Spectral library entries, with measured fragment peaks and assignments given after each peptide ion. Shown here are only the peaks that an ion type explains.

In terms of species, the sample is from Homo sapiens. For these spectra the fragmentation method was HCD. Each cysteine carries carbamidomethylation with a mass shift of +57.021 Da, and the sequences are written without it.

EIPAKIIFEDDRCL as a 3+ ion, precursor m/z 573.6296
* 102.05|62 = a1
* 120.08|294 = immonium F
* 132.10|81 = y1
* 141.10|114 = internal PA-CO
* 169.10|138 = internal PA
* 200.14|73 = internal AK
* 215.14|999 = a2
* 243.13|122 = b2
* 297.19|269 = internal PAK
* 410.28|301 = internal IPAK
* 492.92|433 = y12^3+
* 523.36|151 = internal PAKII
* 563.26|139 = y4
* 654.83|170 = y10^2+
* 678.28|326 = y5
* 690.35|157 = y11^2+
* 738.88|725 = y12^2+
* 807.33|342 = y6
* 954.40|585 = y7
* 1067.48|577 = y8
* 1180.56|331 = y9
Confidence: 0.99

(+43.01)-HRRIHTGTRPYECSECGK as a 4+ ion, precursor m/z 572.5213
* 102.06|92 = immonium E
* 110.07|530 = immonium H
* 129.10|360 = y1-H2O
* 136.08|106 = immonium Y
* 147.11|86 = y1
* 204.13|97 = y2
* 364.16|128 = y3
* 372.22|287 = b5^2+
* 565.22|112 = y9^2+
* 568.02|725 = prec-H2O^4+
* 568.27|999 = prec-NH3^4+
* 568.52|782 = prec-NH3^4+ isotope
* 579.82|157 = b9^2+
* 580.24|214 = y5
* 722.29|119 = y12^2+
* 740.27|320 = y6
* 772.82|205 = y13^2+
* 773.32|233 = y13^2+ isotope
* 869.31|166 = y7
* 1129.42|134 = y9
* 1130.43|139 = y9 isotope
Confidence: 0.99